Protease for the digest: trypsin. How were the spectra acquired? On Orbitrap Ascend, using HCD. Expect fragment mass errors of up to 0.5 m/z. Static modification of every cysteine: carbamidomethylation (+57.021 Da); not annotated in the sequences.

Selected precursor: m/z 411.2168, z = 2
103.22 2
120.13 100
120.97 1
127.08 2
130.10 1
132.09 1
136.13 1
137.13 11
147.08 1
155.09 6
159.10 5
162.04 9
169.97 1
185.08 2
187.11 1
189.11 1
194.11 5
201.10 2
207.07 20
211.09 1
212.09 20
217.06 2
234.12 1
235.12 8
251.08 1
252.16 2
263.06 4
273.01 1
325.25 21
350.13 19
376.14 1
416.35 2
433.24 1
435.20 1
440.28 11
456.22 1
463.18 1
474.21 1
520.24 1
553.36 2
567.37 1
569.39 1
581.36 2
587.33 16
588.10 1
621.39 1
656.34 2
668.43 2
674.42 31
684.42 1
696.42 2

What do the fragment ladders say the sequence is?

Precursor (2+) at m/z 411.2168: neutral mass 820.419 Da.

y series (read from the C-terminus; start 19.018, water plus a proton):
y 155.09: +136.07 = residues not identified by this step
y 212.09: +57.00 = G
y 325.25: +113.16 = L/I
y 440.28: +115.03 = D
y 587.33: +147.05 = F
y 674.42: +87.09 = S
Remaining mass between the last y ion and MH+: 147.01 = F

Reading, N- to C-terminus: FSFDLG[136.07 Da] (unresolved stretches are given as masses). L = Leu or Ile.

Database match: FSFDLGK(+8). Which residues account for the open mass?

136.07: K(+8), 136.109 by calculation
Its calculated mass is 820.421 Da, and the precursor gives 820.419.

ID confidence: near certain, 99%
Fragment annotation: 137.13 = y1-H2O+; 155.09 = y1+; 194.11 = y2-H2O+; 207.07 = a2+; 212.09 = y2+; 235.12 = b2+; 325.25 = y3+; 440.28 = y4+; 587.33 = y5+; 674.42 = y6+